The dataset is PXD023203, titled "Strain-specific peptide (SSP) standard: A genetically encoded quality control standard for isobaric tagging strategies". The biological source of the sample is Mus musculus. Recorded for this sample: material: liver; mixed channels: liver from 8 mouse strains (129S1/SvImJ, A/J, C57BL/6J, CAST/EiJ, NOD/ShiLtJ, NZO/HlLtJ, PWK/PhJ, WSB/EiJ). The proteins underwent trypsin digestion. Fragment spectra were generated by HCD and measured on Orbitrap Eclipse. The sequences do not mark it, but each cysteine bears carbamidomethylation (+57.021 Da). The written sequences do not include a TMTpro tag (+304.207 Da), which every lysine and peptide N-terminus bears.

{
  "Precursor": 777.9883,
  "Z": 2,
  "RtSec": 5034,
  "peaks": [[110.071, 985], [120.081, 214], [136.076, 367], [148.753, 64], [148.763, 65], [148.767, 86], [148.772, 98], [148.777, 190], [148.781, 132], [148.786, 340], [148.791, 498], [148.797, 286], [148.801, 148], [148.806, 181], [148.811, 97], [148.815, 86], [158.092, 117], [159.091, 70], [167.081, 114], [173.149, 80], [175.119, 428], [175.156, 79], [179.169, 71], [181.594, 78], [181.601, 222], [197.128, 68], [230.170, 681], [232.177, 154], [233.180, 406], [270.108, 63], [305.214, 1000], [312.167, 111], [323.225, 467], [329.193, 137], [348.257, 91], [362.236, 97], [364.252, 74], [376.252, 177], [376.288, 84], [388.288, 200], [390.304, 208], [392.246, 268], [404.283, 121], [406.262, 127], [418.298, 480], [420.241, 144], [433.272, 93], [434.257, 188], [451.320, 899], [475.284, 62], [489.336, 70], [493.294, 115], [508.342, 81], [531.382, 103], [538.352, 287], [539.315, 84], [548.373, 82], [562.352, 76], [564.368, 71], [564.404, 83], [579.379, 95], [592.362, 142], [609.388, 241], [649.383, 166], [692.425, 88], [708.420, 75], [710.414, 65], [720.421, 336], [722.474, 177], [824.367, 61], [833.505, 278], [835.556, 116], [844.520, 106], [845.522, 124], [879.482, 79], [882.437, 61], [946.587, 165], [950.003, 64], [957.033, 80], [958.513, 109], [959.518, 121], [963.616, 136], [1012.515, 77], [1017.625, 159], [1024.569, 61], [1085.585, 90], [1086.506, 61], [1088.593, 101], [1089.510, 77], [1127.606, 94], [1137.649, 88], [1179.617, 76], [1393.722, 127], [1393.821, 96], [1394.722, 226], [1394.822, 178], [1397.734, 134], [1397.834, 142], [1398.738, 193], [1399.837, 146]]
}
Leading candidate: STVGALLASK
Assignment confidence: confident, 99%
PTMs: only the fixed ones; Mass error: -1.1 ppm; Backbone bonds with an ion: 9 of 9; Source protein: Probable gluconokinase (Idnk, Q8R0J8); Residues: 18-27; Residues whose order the peaks leave open: none
Fragment ions: 305.214 -> intact tag, 364.252 -> a1, 392.246 -> b1, 451.320 -> y1, 475.284 -> b2-H2O, 493.294 -> b2, 538.352 -> y2, 564.368 -> a3, 592.362 -> b3, 609.388 -> y3, 649.383 -> b4, 692.425 -> a5, 720.421 -> b5, 722.474 -> y4, 833.505 -> b6, 835.556 -> y5, 946.587 -> b7, 963.616 -> y7, 1017.625 -> b8